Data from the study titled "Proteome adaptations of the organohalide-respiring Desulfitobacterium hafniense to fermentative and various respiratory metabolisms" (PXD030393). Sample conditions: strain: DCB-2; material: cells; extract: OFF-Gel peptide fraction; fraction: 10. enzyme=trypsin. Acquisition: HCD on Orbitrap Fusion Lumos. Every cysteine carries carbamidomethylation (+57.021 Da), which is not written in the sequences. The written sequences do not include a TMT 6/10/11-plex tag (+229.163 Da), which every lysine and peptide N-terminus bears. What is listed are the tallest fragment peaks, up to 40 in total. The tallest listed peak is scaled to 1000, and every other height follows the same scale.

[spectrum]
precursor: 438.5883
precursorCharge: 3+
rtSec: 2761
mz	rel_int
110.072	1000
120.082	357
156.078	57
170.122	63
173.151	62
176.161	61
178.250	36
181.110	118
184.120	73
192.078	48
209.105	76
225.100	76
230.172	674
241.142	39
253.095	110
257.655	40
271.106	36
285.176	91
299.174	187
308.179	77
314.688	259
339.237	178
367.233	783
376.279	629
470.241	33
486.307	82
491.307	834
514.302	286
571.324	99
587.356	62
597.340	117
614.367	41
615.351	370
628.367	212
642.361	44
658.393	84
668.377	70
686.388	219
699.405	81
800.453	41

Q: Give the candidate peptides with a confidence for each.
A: HFTAHDK, 0.99

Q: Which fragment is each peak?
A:
376.28: y1
491.31: y2
628.37: y3
314.69: y3(2+)
699.41: y4
800.45: y5
367.23: b1
184.12: b1(2+)
514.30: b2
257.66: b2(2+)
615.35: b3
308.18: b3(2+)
686.39: b4
597.34: b3-H2O
299.17: b3-H2O(2+)
668.38: b4-H2O
339.24: a1
486.31: a2
587.36: a3
658.39: a4
181.11: int. AH-CO
209.11: int. AH
225.10: int. HD-CO
253.10: int. HD
110.07: Imm-H
120.08: Imm-F
230.17: whole tag

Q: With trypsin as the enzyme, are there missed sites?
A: The peptide contains none.

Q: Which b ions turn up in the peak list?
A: b1, b2, b3 and b4.

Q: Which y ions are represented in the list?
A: y1, y2, y3, y4 and y5.